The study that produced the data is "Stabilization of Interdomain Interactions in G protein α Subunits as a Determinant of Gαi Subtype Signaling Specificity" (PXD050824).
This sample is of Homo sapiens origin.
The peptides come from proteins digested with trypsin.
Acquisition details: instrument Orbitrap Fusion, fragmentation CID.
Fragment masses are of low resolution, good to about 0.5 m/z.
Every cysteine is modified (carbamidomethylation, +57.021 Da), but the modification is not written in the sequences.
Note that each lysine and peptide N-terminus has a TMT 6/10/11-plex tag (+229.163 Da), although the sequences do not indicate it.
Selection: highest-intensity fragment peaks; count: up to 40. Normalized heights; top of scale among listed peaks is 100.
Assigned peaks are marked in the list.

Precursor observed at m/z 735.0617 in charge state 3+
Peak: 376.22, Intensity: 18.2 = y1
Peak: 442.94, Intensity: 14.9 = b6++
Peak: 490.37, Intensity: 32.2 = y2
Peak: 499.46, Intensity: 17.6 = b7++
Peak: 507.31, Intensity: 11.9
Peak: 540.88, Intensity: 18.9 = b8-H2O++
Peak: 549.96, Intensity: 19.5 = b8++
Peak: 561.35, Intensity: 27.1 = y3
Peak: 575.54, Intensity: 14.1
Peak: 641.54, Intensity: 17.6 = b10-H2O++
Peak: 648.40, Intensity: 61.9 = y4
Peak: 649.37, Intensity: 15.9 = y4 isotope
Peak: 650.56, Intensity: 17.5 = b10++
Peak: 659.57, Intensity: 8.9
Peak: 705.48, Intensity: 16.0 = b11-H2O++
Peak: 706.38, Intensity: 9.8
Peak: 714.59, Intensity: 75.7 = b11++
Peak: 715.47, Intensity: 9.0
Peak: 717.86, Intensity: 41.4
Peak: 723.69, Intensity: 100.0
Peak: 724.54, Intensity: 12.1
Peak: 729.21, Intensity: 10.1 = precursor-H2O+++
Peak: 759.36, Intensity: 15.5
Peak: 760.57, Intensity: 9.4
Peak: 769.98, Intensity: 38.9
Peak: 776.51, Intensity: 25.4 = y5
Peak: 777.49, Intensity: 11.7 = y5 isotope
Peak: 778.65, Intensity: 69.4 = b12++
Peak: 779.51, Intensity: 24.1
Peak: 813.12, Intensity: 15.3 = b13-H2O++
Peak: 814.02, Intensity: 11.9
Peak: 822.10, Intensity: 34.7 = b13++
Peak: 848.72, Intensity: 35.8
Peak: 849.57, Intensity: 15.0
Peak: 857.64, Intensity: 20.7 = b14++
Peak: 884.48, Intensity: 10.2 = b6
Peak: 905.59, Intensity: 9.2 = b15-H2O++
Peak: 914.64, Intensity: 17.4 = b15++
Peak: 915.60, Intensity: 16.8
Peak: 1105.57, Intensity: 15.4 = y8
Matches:
  VTSHTELTSNQQSANK (99%)
Modifications: only the fixed ones
Molecular formula: C86[13C]8H157N25[15N]2O33
Bonds covered: 9 of 15
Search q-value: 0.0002
Protein: Adenomatous polyposis coli protein (APC, P25054)
Position in protein: 1894-1909
Observed mass: 2202.163 Da
Order taken from the database: V1-E6, S9-N10